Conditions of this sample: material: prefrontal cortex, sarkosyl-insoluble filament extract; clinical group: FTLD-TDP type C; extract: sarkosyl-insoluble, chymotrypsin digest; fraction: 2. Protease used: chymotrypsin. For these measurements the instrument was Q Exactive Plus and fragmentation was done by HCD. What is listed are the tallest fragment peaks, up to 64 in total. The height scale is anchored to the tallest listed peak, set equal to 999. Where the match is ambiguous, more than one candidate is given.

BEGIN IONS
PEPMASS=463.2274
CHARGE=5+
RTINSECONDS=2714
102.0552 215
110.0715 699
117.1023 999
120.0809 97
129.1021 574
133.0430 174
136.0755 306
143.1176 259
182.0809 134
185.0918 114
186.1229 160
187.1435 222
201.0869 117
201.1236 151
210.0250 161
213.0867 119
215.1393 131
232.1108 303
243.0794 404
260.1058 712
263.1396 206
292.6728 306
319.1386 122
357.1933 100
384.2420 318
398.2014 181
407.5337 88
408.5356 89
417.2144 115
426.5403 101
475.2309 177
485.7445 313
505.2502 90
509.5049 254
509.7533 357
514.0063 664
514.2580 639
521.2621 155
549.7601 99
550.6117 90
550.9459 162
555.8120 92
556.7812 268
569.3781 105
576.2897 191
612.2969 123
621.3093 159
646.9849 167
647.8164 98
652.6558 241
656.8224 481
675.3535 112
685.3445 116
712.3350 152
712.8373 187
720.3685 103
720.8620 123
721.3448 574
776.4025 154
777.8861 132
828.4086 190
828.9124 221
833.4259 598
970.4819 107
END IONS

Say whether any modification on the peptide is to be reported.
Yes. To be listed: carbamidomethylation on C2.

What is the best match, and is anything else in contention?
VC[Carbamidomethyl]PDGKTIEAEAAHGTVTRHY [0.99]

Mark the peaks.
260.1058 b_2, 110.0715 imm(H), 833.4259 y_7, 721.3448 y_13^2, 656.8224 y_12^2, 485.7445 y_8^2, 136.0755 imm(Y), 232.1108 a_2, 556.7812 y_10^2, 652.6558 y_18^3, 187.1435 internal-TI-CO, 828.9124 y_15^2 isotope, 102.0552 imm(E), 576.2897 y_4, 828.4086 y_15^2, 712.8373 y_13-NH3^2, 398.2014 internal-PDGK, 133.0430 imm(C(cam)), 186.1229 internal-GK, 621.3093 y_11^2, 521.2621 y_9^2, 776.4025 y_6, 712.3350 y_13-H2O^2, 201.1236 internal-TV, 182.0809 y_1, 777.8861 y_14^2, 215.1393 internal-TI, 612.2969 y_11-H2O^2, 319.1386 y_2, 213.0867 internal-PD, 201.0869 internal-EA, 417.2144 y_7^2, 185.0918 internal-PD-CO, 675.3535 y_5, 970.4819 y_8, 647.8164 y_12-H2O^2

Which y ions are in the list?
y1, y2, y4, y5, y6, y7, y8, y9, y10, y11, y12, y13, y14, y15 and y18.